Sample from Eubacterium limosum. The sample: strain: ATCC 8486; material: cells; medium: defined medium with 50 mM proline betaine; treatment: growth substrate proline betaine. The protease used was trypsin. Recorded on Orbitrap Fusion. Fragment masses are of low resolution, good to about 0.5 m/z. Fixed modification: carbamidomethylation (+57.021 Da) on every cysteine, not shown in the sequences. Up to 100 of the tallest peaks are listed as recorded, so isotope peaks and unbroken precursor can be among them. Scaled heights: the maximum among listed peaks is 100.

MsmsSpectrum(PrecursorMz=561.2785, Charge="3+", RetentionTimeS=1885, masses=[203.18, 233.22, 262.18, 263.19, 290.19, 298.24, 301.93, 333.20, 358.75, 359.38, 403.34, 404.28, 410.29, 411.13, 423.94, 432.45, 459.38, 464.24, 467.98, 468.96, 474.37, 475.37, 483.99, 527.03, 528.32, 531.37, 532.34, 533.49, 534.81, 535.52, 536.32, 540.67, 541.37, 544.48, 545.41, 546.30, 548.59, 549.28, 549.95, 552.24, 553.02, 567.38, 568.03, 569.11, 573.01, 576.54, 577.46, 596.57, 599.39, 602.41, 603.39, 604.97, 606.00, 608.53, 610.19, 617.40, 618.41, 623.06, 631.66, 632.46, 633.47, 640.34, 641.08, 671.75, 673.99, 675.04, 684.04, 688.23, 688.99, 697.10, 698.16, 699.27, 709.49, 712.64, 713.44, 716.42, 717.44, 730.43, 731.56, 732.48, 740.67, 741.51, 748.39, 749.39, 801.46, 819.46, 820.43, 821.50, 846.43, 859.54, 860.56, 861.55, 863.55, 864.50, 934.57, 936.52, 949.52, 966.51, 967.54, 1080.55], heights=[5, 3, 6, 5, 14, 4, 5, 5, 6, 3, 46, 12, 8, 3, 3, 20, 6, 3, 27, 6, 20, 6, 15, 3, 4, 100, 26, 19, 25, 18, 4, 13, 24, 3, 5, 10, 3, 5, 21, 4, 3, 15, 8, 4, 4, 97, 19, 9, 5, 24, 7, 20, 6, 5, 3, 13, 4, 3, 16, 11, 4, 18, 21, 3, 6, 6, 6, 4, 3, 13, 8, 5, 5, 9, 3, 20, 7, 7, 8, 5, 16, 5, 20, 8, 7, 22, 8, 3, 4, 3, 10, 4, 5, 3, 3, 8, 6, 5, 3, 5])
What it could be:
- TTLTEAMAFNAGAIDR (0.99)
Modified residues: none | Elemental formula: C71H116N20O25S | Precursor mass error: -0.3 ppm | Bonds covered: 12 of 15 | Order not fixed by the main ion series: T4-E5, D15-R16
Fragment matches:
531.37,y5
576.54,b11²⁺
403.34,y3
467.98,y9²⁺
532.34,y5+i
602.41,y6
819.46,b8
432.45,y8²⁺
748.39,b7
474.37,y4
604.97,b12²⁺
716.42,y7
640.34,b13²⁺
740.67,y14²⁺
483.99,b9²⁺
567.38,b11-H2O²⁺
290.19,y2
697.10,b14²⁺
617.40,b6
404.28,y3+i
546.30,b5
749.39,b7+i
410.29,b8²⁺
820.43,b8+i
603.39,y6+i
801.46,b8-H2O
730.43,b7-H2O
717.44,y7+i
684.04,y13²⁺
475.37,y4+i
863.55,y8
966.51,b9
1080.55,b10
203.18,b2
599.39,b6-H2O
298.24,b3-H2O
528.32,b5-H2O
618.41,b6+i
967.54,b9+i
934.57,y9
864.50,y8+i